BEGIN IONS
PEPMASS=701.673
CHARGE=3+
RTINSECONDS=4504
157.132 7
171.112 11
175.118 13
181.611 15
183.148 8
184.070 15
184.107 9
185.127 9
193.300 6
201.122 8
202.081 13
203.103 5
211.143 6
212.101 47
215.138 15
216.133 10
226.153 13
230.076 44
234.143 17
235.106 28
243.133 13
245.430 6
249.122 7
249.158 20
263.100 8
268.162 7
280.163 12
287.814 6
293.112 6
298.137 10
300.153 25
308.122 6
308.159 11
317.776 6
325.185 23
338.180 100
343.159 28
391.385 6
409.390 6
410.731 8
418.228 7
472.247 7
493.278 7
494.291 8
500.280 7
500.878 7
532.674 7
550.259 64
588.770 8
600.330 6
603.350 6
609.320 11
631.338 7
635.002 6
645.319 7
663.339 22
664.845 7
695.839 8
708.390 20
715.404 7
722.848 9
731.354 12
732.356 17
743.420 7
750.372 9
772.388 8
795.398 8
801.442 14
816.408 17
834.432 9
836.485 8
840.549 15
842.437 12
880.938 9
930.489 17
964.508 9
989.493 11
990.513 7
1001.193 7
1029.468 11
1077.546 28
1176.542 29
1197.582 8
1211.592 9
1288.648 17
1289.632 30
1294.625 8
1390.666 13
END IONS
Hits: {"NDIEGLATLFS(fo)NHIPDYR": 0.85}
Theoretical neutral mass: 2102.0069 Da; Share of listed intensity explained: 38%; Order not shown by the fragments: N1-D2, G5-L6, S11-H13, P15-D16
Annotation:
y1+: 175.118
y2+: 338.180
y4+: 550.259
y5+: 663.339
y8+: 1029.468
y9+: 1176.542
y9++: 588.770
y10+: 1289.632
y10++: 645.319
y11+: 1390.666
y11++: 695.839
y12++: 731.354
y14++: 816.408
b2+: 230.076
b3+: 343.159
y12-NH3++: 722.848
a2+: 202.081
int(IEG): 300.153

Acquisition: Cleaved with trypsin. Spectra were recorded on Orbitrap Fusion Lumos using HCD fragmentation.